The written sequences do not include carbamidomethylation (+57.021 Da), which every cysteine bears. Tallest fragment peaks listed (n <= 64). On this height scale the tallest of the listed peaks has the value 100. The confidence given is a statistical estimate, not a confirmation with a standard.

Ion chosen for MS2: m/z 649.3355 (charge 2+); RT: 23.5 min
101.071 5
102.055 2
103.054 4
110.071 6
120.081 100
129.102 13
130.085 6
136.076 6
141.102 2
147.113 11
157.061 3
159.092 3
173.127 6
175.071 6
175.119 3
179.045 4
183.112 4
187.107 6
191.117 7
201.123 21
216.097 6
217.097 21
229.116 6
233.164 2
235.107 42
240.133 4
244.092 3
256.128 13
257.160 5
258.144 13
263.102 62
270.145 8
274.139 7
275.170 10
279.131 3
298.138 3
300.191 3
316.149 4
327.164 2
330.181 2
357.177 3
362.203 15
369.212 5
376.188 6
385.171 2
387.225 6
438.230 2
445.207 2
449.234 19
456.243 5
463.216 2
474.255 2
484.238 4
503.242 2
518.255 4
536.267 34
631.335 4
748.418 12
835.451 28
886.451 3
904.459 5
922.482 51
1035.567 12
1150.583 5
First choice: FDISSVLSSSQK
Conf.: confident
Next best: none in contention
Modified residues: none
Calculated monoisotopic mass: 1296.6561 Da
Precursor error: +0.2 ppm
Share of listed intensity explained: 83%
Cleavages seen: 10 of 11
From protein: NACHT, LRR and PYD domains-containing protein 3 (Nlrp3, Q8R4B8)
Position in protein: 785-796
Protein's organism: Mus musculus
Cleavage: one end was not made by the enzyme
Explained peaks:
101.071 imm. Q
120.081 imm. F
129.102 y1-H2O
130.085 y1-NH3
147.113 y1
157.061 internal-SS-H2O
173.127 internal-IS-CO
175.071 internal-SS
183.112 internal-IS-H2O
187.107 internal-SV
201.123 internal-IS
216.097 internal-SQ
229.116 internal-DI
235.107 a2
256.128 internal-SSV-H2O
257.160 y2-H2O
258.144 y2-NH3
263.102 b2
274.139 internal-SSV
275.170 y2
298.138 internal-DIS-H2O
300.191 internal-SVL
316.149 internal-DIS
362.203 y3
376.188 b3
387.225 internal-ISSV
445.207 b4-H2O
449.234 y4
463.216 b4
518.255 y5-H2O
536.267 y5
631.335 y6-H2O
748.418 y7
835.451 y8
922.482 y9
1035.567 y10
1150.583 y11

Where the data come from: The sample under study is from Mus musculus. Digestion of the proteins employed trypsin. Setup: Q Exactive HF, HCD.